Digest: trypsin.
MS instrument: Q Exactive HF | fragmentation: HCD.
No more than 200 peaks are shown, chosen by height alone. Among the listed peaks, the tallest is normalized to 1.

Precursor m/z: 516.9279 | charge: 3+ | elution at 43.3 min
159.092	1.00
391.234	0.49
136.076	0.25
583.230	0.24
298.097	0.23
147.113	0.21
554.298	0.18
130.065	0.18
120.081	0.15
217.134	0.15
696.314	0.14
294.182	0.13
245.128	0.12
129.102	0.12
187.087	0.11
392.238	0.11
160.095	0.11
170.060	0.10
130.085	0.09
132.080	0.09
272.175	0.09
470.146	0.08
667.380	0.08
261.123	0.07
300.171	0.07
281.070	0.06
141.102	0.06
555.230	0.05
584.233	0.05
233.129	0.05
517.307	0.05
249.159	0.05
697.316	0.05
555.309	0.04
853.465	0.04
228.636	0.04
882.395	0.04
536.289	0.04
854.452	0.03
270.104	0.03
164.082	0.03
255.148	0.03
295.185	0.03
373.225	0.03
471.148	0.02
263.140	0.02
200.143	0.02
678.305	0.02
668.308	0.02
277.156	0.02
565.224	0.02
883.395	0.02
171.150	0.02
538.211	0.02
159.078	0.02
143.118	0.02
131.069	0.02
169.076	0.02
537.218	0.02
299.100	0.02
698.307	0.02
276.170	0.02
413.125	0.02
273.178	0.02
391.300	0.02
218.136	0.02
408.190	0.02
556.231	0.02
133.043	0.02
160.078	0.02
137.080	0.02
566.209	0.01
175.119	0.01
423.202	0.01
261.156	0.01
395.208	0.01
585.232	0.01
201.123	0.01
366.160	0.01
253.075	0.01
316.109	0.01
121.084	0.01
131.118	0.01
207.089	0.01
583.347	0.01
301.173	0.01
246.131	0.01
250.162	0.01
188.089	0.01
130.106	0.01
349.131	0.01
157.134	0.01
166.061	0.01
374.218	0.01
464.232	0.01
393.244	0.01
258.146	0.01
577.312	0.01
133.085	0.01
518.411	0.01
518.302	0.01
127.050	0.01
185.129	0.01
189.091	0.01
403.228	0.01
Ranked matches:
1. C(+57.02)HN(+0.98)GILWLYPFK	0.99
Modified residues: carbamidomethylation on C1 and deamidation on N3; Elemental formula: C75H105N17O17S; Precursor error: +1.5 ppm; Explained intensity: 76%; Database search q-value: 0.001; From protein: Transmembrane 4 L six family member 4 (TM4SF4, E1C345); Position in protein: 120-131; Taxon: Gallus gallus; Order taken from the database: C1-H2
Peak assignments: 159.092: imm. W | 391.234: y3+ | 136.076: imm. Y | 583.230: b5+ | 298.097: b2+ | 147.113: y1+ | 554.298: y4+ | 120.081: imm. F | 217.134: internal PF-CO | 696.314: b6+ | 294.182: y2+ | 245.128: internal PF | 129.102: y1-H2O+ | 392.238: y3+ isotope | 160.095: imm. W isotope | 130.085: y1-NH3+ | 272.175: internal LW-CO | 470.146: b4+ | 667.380: y5+ | 261.123: internal YP | 300.171: internal LW | 584.233: b5+ isotope | 233.129: internal YP-CO | 697.316: b6+ isotope | 853.465: y6+ | 882.395: b7+ | 536.289: y4-H2O+ | 270.104: a2+ | 295.185: y2+ isotope | 373.225: y3-H2O+ | 471.148: b4+ isotope | 678.305: b6-H2O+ | 277.156: y2-NH3+ | 565.224: b5-H2O+ | 883.395: b7+ isotope | 299.100: b2+ isotope | 276.170: y2-H2O+ | 413.125: b3+ | 273.178: internal LW-CO isotope | 218.136: internal PF-CO isotope | 408.190: internal YPF | 133.043: a1+ | 137.080: imm. Y isotope | 566.209: b5-NH3+ | 423.202: internal HN(+0.98)GI | 585.232: b5+ 2nd isotope | 121.084: imm. F isotope | 301.173: internal LW isotope | 246.131: internal PF isotope | 130.106: y1-H2O+ isotope | 393.244: y3+ 2nd isotope